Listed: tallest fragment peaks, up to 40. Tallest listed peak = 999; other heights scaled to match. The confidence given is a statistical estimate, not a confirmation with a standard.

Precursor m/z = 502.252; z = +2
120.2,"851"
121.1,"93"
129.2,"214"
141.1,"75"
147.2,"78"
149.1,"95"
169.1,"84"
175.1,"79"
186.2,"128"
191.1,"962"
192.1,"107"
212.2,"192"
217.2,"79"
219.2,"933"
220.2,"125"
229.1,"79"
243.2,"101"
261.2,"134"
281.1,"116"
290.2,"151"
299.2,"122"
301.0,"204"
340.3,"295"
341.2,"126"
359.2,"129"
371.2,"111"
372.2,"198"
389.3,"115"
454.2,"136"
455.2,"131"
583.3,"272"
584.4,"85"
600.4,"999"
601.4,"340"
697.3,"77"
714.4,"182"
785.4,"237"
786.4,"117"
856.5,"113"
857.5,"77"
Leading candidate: FAANPNQNK (90%)
PTMs: none | Matched intensity: 65% | Order taken from the database: P5-N6
Fragment assignments:
y1 147.2
y2 261.2
y3 389.3
y5 600.4
y5^2+ 301.0
y6 714.4
y7 785.4
y8 856.5
b2 219.2
b3 290.2
b8 857.5
y1-H2O 129.2
y2-H2O 243.2
y3-H2O 371.2
y3-NH3 372.2
y5-NH3 583.3
y6-NH3 697.3
a2 191.1
y5-NH3 isotope 584.4
y5 isotope 601.4
y7 isotope 786.4

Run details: Origin (species): Mus musculus. Source instrument: Orbitrap Fusion Lumos. Fragment tolerance: 0.5 m/z.